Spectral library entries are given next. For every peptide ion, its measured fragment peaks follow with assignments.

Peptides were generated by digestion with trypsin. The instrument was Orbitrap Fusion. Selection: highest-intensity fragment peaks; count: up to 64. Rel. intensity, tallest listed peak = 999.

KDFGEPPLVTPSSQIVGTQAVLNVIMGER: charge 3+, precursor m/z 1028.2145
173.453|460 175.119|198[y1]
187.143|164 215.139|281
301.187|137 328.223|101
358.172|127[int(GTQA)] 361.184|438[y3]
400.184|246[int(PSSQ)] 407.266|157[int(PPLV)]
492.223|519[y4] 501.231|168
508.308|140 513.273|133
543.276|150 577.262|992[b5]
605.308|434[y5] 606.321|172
612.334|123[int(PSSQIV)] 624.369|172
704.376|182[y6] 713.385|169
733.362|158[b14-H2O^2+] 742.381|203[b14^2+]
743.373|197 752.409|130
799.413|275 818.419|693[y7]
848.950|160 884.451|233[b8]
907.500|118 918.981|140[b18-NH3^2+]
931.502|984[y8] 933.518|110
943.458|107 983.518|999[b9]
986.505|203 1000.542|129
1002.014|165 1020.561|144
1030.566|674[y9] 1033.553|114
1066.555|152[b10-H2O] 1084.566|814[b10]
1101.607|755[y10] 1119.636|246
1140.551|504 1197.589|143
1198.072|306 1229.669|359[y11]
1230.693|221 1231.668|144
1245.172|135[y24-NH3^2+] 1253.682|136[y24^2+]
1254.182|277[y24^2+ M+1] 1254.667|312
1268.631|132 1297.624|263
1316.605|122 1330.706|201[y12]
1387.743|673[y13] 1388.734|681[y13 M+1]
1486.791|376[y14] 1487.803|401[y14 M+1]
How sure: 99%

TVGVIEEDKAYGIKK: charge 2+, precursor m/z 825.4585
136.075|83[immonium Y] 147.113|93[y1]
173.129|580[a2] 173.450|999
201.124|362[b2] 216.134|158
231.147|86 246.296|79
257.197|117 258.146|679[b3]
275.208|181[y2] 287.408|79
304.190|101 319.162|146
329.221|322[a4] 357.216|358[b4]
445.318|168[y4] 452.290|106[b5-H2O]
453.829|94 482.446|103
482.535|104 482.615|150
494.262|152 535.242|137
647.359|310[y11^2+] 679.320|120
725.411|750[y13^2+] 761.427|117
772.392|463 774.948|124[y14^2+]
807.522|119[y7] 816.470|168[parent-H2O^2+]
922.563|143 923.531|118
1034.520|106 1051.587|300[y9]
1175.590|135 1180.637|550[y10]
1293.729|681[y11] 1319.601|103
1434.638|287 1449.821|224[y13]
1450.807|234
How sure: 99%

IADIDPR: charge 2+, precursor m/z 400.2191
86.096|357[immonium L/I] 101.071|18
114.091|12 120.081|28
129.102|266 136.075|12
147.113|15 150.055|30
157.133|177[a2] 158.092|11[y1-NH3]
173.448|26 175.119|94[y1]
183.112|11 185.128|108[b2]
187.108|10 198.123|22
201.123|42[int(DI-CO)] 211.107|39
215.081|12 216.134|66
221.642|14 223.107|10
226.118|42 229.118|31[int(DI)]
254.160|15[y2-H2O] 255.145|39[y2-NH3]
272.171|999[y2] 277.176|12
285.690|22 297.123|56
300.155|66[b3] 339.203|50
344.145|19[int(DID)] 345.225|21
369.212|11 385.245|13
390.740|37 415.182|25[int(ADID)]
425.251|30 442.277|511
500.281|39[y4] 570.372|38
615.309|107[y5] 686.345|119[y6]
How sure: 99%